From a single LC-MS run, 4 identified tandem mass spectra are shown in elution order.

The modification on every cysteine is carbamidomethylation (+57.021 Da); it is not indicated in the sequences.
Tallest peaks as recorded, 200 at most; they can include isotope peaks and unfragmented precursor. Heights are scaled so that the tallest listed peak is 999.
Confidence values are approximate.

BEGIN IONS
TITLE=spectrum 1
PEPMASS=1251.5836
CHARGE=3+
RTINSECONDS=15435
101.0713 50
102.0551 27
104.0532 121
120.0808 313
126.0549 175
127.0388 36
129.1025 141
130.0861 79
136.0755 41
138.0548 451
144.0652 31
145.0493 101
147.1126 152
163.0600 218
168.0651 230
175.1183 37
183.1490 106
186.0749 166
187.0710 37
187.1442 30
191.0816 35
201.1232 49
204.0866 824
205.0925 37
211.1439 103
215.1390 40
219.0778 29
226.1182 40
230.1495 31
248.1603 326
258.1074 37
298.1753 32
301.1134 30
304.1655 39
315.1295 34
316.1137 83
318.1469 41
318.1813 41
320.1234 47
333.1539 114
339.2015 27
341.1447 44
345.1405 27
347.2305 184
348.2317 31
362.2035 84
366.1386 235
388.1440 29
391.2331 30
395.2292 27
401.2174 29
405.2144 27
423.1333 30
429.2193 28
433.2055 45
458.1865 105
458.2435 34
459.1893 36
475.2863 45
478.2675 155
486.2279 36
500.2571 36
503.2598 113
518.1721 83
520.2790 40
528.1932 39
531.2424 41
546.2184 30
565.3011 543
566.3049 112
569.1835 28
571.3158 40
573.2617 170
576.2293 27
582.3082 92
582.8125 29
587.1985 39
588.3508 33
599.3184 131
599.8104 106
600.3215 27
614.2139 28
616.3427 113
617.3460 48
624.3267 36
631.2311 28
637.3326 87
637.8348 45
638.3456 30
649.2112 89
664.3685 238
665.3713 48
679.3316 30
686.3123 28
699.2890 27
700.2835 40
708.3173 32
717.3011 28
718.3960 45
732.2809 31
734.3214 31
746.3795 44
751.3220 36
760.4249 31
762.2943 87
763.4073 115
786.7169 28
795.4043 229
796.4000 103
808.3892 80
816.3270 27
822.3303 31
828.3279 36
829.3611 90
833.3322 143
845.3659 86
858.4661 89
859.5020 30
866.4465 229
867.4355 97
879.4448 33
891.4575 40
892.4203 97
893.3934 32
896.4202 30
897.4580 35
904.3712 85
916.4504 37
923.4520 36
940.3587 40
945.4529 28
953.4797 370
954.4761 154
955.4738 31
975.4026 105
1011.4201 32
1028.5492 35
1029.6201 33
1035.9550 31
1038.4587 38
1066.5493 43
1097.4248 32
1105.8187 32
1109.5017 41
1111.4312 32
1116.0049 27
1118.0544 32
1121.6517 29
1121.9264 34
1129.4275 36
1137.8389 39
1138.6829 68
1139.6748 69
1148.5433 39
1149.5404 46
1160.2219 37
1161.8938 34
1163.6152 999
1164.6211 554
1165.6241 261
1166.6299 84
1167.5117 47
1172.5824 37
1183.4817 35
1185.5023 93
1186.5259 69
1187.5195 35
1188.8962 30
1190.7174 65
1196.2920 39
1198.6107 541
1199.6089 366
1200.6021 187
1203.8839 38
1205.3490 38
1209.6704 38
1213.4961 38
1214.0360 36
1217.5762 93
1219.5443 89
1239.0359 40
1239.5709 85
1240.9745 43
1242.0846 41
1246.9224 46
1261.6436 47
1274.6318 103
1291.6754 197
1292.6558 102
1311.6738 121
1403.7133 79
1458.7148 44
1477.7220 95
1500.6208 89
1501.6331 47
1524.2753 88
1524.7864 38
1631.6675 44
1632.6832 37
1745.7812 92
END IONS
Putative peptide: GLFGQLFCDFGEEMILTDSN(deam)GEQPLSAMVSMVTK, 95%
PTMs: deamidation on N20
Chemical formula: C163H254N38O55S4
Calculated monoisotopic mass: 3751.7130 Da
Ions assigned:
- y11, 1163.6152
- y11 M+1, 1164.6211
- y5, 565.3011
- y9, 953.4797
- y2, 248.1603
- imm. F, 120.0808
- y11 M+2, 1165.6241
- y6, 664.3685
- y7, 795.4043
- y8, 866.4465
- y12, 1291.6754
- y3, 347.2305
- y4, 478.2675
- y9 M+1, 954.4761
- y1, 147.1126
- y1-H2O, 129.1025
- b6-NH3, 599.3184
- imm. M, 104.0532
- b7, 763.4073
- internal FGQ, 333.1539
- b6, 616.3427
- b5, 503.2598
- y5 M+1, 566.3049
- internal PL-CO, 183.1490
- y12-NH3, 1274.6318
- internal PL, 211.1439
- y14, 1477.7220
- y11 2+, 582.3082
- b13, 1500.6208
- y12-H2O 2+, 637.3326
- y11 M+3, 1166.6299
- internal GEE, 316.1137
- y1-NH3, 130.0861
- imm. Q, 101.0713
- internal LS, 201.1232
- b6 M+1, 617.3460
- y6 M+1, 665.3713
- b10-H2O, 1167.5117
- b13 M+1, 1501.6331
- internal DFG, 320.1234
- y12-H2O 2+ M+1, 637.8348
- b7-NH3, 746.3795
- b14, 1631.6675
- y10, 1066.5493
- internal MVS, 318.1469
- b3, 318.1813
- internal LT, 215.1390
- internal QP, 226.1182
- b9, 1038.4587
- internal GE, 187.0710
- internal EQ, 258.1074
- b14 M+1, 1632.6832
- b8, 923.4520
- b5-NH3, 486.2279
- internal GEQ, 315.1295
- a6, 588.3508
- internal PLS, 298.1753
- y21-H2O 2+, 1118.0544
- y9 M+2, 955.4738
- y3 M+1, 348.2317
- y2-H2O, 230.1495
- internal LT-CO, 187.1442
- internal FCD, 423.1333
- y11 2+ M+1, 582.8125
- internal SM, 219.0778
- imm. E, 102.0551
- b6-NH3 M+1, 600.3215
- internal QPL, 339.2015

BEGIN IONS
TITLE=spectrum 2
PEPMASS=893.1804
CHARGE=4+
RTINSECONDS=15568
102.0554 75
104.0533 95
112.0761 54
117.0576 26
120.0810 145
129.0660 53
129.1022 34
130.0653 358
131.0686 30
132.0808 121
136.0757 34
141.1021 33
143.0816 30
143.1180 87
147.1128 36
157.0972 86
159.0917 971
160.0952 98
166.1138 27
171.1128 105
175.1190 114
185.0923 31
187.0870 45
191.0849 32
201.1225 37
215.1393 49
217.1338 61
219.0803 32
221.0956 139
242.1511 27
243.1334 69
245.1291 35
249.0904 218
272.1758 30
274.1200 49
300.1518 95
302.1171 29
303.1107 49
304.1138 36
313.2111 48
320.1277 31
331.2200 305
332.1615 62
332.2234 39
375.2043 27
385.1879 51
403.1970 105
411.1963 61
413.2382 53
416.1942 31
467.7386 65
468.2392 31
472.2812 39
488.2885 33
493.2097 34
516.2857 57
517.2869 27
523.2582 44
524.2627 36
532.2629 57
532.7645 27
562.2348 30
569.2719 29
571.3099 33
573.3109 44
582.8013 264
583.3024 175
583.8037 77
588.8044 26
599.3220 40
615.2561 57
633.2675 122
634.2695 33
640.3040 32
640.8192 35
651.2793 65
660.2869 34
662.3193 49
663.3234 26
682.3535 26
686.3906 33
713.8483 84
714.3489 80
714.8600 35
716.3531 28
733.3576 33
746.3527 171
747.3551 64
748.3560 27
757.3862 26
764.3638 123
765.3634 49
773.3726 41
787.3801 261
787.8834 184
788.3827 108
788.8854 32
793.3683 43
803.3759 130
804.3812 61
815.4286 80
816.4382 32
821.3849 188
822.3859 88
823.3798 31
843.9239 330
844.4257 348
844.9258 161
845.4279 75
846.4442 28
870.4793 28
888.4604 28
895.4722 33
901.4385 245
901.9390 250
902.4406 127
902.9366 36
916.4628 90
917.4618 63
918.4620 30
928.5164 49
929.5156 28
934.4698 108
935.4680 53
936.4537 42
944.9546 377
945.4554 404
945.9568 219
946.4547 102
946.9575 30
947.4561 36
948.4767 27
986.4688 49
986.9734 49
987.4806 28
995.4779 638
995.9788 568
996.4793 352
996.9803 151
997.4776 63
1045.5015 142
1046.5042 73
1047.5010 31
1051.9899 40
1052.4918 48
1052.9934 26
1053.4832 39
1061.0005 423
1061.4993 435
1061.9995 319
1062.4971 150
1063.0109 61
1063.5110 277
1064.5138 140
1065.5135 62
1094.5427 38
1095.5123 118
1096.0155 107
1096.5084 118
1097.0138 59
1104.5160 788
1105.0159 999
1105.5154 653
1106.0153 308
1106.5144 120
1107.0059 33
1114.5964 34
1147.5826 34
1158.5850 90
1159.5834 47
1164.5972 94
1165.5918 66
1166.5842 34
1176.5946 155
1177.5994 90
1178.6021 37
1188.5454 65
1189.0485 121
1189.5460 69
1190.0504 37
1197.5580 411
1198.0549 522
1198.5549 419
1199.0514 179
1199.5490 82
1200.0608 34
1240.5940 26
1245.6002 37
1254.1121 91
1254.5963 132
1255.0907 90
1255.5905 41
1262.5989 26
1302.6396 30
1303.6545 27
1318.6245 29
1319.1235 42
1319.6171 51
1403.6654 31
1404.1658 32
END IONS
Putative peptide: M(ox)TPFSAIGLELWSMTSDIFFDNFIICADRR, 99%
PTMs: oxidation on M1
Chemical formula: C161H241N39O47S3
Calculated monoisotopic mass: 3568.6829 Da
Ions assigned:
- y18 2+ M+1, 1105.0159
- imm. W, 159.0917
- y18 2+, 1104.5160
- y18 2+ M+2, 1105.5154
- y16 2+, 995.4779
- y16 2+ M+1, 995.9788
- y19 2+ M+1, 1198.0549
- y17 2+ M+1, 1061.4993
- y17 2+, 1061.0005
- y19 2+ M+2, 1198.5549
- y19 2+, 1197.5580
- y15 2+ M+1, 945.4554
- y15 2+, 944.9546
- y16 2+ M+2, 996.4793
- y13 2+ M+1, 844.4257
- y13 2+, 843.9239
- y17 2+ M+2, 1061.9995
- y18 2+ M+3, 1106.0153
- y2, 331.2200
- b10, 1063.5110
- y9 2+, 582.8013
- y12 2+, 787.3801
- y14 2+ M+1, 901.9390
- y14 2+, 901.4385
- y15 2+ M+2, 945.9568
- b2, 249.0904
- b8, 821.3849
- y12 2+ M+1, 787.8834
- y19 2+ M+3, 1199.0514
- y9 2+ M+1, 583.3024
- b7-H2O, 746.3527
- y13 2+ M+2, 844.9258
- b11, 1176.5946
- y16 2+ M+3, 996.9803
- y17 2+ M+3, 1062.4971
- imm. F, 120.0810
- b10-H2O, 1045.5015
- b10 M+1, 1064.5138
- a2, 221.0956
- b8-H2O, 803.3759
- y14 2+ M+2, 902.4406
- b7, 764.3638
- b6-H2O, 633.2675
- y19-NH3 2+, 1189.0485
- y18-H2O 2+ M+2, 1096.5084
- y18-H2O 2+, 1095.5123
- y1, 175.1190
- y12 2+ M+2, 788.3827
- b9, 934.4698
- y18-H2O 2+ M+1, 1096.0155
- internal IG, 171.1128
- internal PFSA, 403.1970
- y15 2+ M+3, 946.4547
- imm. W M+1, 160.0952
- imm. M, 104.0533
- y9, 1164.5972
- b11-H2O, 1158.5850
- b9-H2O, 916.4628
- b11 M+1, 1177.5994
- b8 M+1, 822.3859
- internal IG-CO, 143.1180
- y11 2+, 713.8483
- y11 2+ M+1, 714.3489
- y9 2+ M+2, 583.8037
- imm. E, 102.0554
- y13 2+ M+3, 845.4279
- b10-H2O M+1, 1046.5042
- internal LE, 243.1334
- y19-NH3 2+ M+1, 1189.5460
- y9 M+1, 1165.5918
- b6, 651.2793
- y19-H2O 2+, 1188.5454
- b7-H2O M+1, 747.3551
- b9-H2O M+1, 917.4618
- internal PFS, 332.1615
- b10 M+2, 1065.5135
- internal PF-CO, 217.1338
- b8-H2O M+1, 804.3812
- y18-H2O 2+ M+3, 1097.0138
- b9 M+1, 935.4680
- internal IGLE, 413.2382
- y21 2+ M+2, 1319.6171
- y16-H2O 2+ M+1, 986.9734
- y16-H2O 2+, 986.4688
- internal LE-CO, 215.1393
- b7 M+1, 765.3634
- internal WS, 274.1200
- y17-H2O 2+ M+1, 1052.4918
- y2-H2O, 313.2111
- b11-H2O M+1, 1159.5834
- internal DIFF, 523.2582
- y21 2+ M+1, 1319.1235
- y6-NH3, 773.3726
- y17-H2O 2+, 1051.9899
- y2 M+1, 332.2234
- b11 M+2, 1178.6021
- y19-NH3 2+ M+2, 1190.0504
- internal TSD, 304.1138
- y14 2+ M+3, 902.9366
- internal PF, 245.1291
- b4, 493.2097
- y5-NH3, 660.2869
- b6-H2O M+1, 634.2695
- internal NFII, 488.2885
- internal SM, 219.0803
- y23 2+ M+1, 1404.1658
- internal SM-CO, 191.0849
- y12 2+ M+3, 788.8854
- b2-CH4SO, 185.0923
- b10-H2O M+2, 1047.5010
- y23 2+, 1403.6654
- internal SMT, 320.1277
- b5-H2O, 562.2348
- b9-H2O M+2, 918.4620
- internal SMT-H2O, 302.1171
- y21 2+, 1318.6245
- y16-H2O 2+ M+2, 987.4806
- y2 2+, 166.1138
- internal NFI, 375.2043
- b7-H2O M+2, 748.3560
- internal AIG, 242.1511
- b8-CH4SO, 757.3862
- y10-NH3, 1262.5989
- y17-H2O 2+ M+2, 1052.9934

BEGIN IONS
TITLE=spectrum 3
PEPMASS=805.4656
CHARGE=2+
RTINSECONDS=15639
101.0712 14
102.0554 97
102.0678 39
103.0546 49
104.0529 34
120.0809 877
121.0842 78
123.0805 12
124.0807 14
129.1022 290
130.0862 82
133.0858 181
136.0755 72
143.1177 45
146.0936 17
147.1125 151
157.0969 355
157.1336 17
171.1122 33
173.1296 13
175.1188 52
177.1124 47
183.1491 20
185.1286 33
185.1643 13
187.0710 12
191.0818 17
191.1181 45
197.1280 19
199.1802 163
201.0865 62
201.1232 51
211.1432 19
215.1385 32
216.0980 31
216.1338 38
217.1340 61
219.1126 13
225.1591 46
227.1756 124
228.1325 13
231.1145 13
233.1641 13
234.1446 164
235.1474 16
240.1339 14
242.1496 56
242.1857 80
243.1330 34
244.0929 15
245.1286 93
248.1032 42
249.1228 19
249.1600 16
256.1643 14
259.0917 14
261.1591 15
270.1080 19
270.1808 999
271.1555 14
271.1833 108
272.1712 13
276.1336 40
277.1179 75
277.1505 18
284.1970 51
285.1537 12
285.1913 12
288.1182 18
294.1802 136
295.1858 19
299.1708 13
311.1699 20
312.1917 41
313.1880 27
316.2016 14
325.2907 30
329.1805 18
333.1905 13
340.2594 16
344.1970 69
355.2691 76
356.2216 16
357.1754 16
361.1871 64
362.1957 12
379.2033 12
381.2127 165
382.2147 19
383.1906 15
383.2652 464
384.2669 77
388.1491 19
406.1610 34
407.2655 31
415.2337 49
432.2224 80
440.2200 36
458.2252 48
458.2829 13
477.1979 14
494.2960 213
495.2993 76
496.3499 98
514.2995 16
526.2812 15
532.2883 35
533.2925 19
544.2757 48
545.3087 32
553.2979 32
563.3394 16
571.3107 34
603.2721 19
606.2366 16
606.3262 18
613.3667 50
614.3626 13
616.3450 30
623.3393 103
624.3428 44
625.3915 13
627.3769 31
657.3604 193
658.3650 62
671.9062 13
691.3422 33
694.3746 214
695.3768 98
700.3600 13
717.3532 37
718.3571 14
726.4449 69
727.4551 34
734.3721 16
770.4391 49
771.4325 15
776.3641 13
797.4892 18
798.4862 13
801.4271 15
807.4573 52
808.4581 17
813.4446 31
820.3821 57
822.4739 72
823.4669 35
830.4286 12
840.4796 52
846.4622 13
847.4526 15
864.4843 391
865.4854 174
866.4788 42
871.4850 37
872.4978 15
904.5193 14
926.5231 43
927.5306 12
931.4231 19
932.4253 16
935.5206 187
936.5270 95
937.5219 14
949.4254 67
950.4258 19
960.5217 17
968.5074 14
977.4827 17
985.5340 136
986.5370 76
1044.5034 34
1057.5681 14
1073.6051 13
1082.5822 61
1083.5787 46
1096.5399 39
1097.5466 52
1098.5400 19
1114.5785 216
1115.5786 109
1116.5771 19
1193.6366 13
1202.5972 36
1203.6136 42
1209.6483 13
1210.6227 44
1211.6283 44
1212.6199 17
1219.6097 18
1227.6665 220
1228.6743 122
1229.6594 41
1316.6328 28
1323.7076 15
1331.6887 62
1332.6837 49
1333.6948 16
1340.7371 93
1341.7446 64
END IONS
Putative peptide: (carb)-LIILENTIYLFSK, 99%
PTMs: carbamylation on the N-terminus
Chemical formula: C77H124N16O21
Calculated monoisotopic mass: 1608.9127 Da
Ions assigned:
- b2, 270.1808
- imm. F, 120.0809
- b3, 383.2652
- b1, 157.0969
- a1, 129.1022
- y10, 1227.6665
- y9, 1114.5785
- y4, 494.2960
- y5, 657.3604
- y3, 381.2127
- y2, 234.1446
- internal II-CO, 199.1802
- y1, 147.1125
- y8, 985.5340
- internal II, 227.1756
- y10 M+1, 1228.6743
- y9 M+1, 1115.5786
- b2 M+1, 271.1833
- b4, 496.3499
- imm. E, 102.0554
- y11, 1340.7371
- y1-NH3, 130.0862
- a2, 242.1857
- imm. F M+1, 121.0842
- b3 M+1, 384.2669
- y4 M+1, 495.2993
- y8 M+1, 986.5370
- a3, 355.2691
- imm. Y, 136.0755
- b7-H2O, 822.4739
- y11 M+1, 1341.7446
- y5 M+1, 658.3650
- b7, 840.4796
- y9-NH3, 1097.5466
- y6, 770.4391
- internal LENT, 458.2252
- y10-NH3, 1210.6227
- y2-H2O, 216.1338
- y7, 871.4850
- internal LE, 243.1330
- internal TI, 215.1385
- internal NT, 216.0980
- internal NTI-H2O, 311.1699
- y3 M+1, 382.2147
- internal TI-H2O, 197.1280
- y9 M+2, 1116.5771
- internal NTI, 329.1805
- internal LEN, 357.1754
- internal IIL, 340.2594
- y2 M+1, 235.1474
- internal LF, 261.1591
- y11-NH3, 1323.7076
- internal EN, 244.0929
- y8-NH3, 968.5074
- internal LF-CO, 233.1641
- y10-H2O, 1209.6483
- b5, 625.3915
Probable co-eluting peptide: VGILPFVAEFEEFAGLAESIFK (3+), giving y2 294.1802, y3 407.2655, y5 623.3393, y6 694.3746, b8 797.4892, y7 807.4573, y8 864.4843, y9 935.5206, b10 1073.6051, y10 1082.5822, y11 1211.6283, b12 1331.6887

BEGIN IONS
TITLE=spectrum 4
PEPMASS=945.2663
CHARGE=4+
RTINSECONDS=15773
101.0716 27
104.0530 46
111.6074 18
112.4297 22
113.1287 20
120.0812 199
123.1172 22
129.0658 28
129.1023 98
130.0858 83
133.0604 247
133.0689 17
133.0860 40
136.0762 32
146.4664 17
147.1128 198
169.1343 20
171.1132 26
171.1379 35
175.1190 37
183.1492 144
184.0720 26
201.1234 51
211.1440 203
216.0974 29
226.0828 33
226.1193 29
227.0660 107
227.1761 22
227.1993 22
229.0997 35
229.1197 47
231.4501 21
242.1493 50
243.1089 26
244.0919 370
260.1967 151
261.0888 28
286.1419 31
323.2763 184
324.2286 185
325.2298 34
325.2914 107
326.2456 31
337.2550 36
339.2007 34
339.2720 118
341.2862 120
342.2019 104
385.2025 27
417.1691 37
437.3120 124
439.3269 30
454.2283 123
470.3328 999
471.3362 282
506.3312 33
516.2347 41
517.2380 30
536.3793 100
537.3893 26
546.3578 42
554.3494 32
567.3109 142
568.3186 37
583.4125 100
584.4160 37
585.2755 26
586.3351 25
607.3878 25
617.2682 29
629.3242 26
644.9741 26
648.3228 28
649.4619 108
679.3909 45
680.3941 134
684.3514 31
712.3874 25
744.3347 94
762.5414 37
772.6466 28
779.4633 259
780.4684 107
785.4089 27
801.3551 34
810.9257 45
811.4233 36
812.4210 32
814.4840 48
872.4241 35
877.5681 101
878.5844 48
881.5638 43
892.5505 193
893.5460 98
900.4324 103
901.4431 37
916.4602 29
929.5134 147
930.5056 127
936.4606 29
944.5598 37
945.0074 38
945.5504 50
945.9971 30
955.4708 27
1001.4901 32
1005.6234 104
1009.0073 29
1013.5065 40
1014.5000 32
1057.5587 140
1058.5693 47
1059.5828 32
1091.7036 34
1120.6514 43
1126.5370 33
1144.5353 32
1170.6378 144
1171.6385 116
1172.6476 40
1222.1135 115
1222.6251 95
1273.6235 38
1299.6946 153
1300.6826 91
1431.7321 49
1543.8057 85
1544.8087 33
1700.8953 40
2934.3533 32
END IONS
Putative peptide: DQPIILVLLDITPMMGVLDGVLMELQDCALPLLK selected as M+1, 90%
PTMs: only the fixed ones
Chemical formula: C170H290N38O49S4
Calculated monoisotopic mass: 3776.0252 Da
Ions assigned:
- y4, 470.3328
- b2, 244.0919
- y4 M+1, 471.3362
- b7, 779.4633
- internal PI, 211.1440
- y1, 147.1128
- b8, 892.5505
- internal PII, 324.2286
- y11, 1299.6946
- y2, 260.1967
- y8, 929.5134
- y10, 1170.6378
- internal PI-CO, 183.1492
- b5, 567.3109
- y9, 1057.5587
- b6, 680.3941
- internal PIIL, 437.3120
- b4, 454.2283
- y10 M+1, 1171.6385
- y22 2+, 1222.1135
- internal PIILVL, 649.4619
- b7 M+1, 780.4684
- b2-NH3, 227.0660
- internal LLD, 342.2019
- b9, 1005.6234
- y5, 583.4125
- internal PIILV, 536.3793
- b8 M+1, 893.5460
- y1-H2O, 129.1023
- y22 2+ M+1, 1222.6251
- y13, 1543.8057
- y1-NH3, 130.0858
- internal LD-CO, 201.1234
- internal LQ, 242.1493
- y7, 814.4840
- y9 M+1, 1058.5693
- internal LD, 229.1197
- imm. M, 104.0530
- b10, 1120.6514
- y10 M+2, 1172.6476
- precursor 4+, 945.0074
- b5 M+1, 568.3186
- y5 M+1, 584.4160
- internal PM, 229.0997
- internal QPI, 339.2007
- internal PII M+1, 325.2298
- b2-H2O, 226.0828
- y13 M+1, 1544.8087
- internal IILV, 439.3269
- a2, 216.0974
- internal QP, 226.1193
- internal ME, 261.0888
- imm. Q, 101.0716
- internal II, 227.1761

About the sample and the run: Source organism: Homo sapiens. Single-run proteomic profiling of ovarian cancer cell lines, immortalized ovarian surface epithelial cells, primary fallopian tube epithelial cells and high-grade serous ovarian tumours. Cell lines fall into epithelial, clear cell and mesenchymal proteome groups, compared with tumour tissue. Sample conditions: material: cell line; strain: SNU119. For digestion, trypsin was used. Fragmentation by HCD.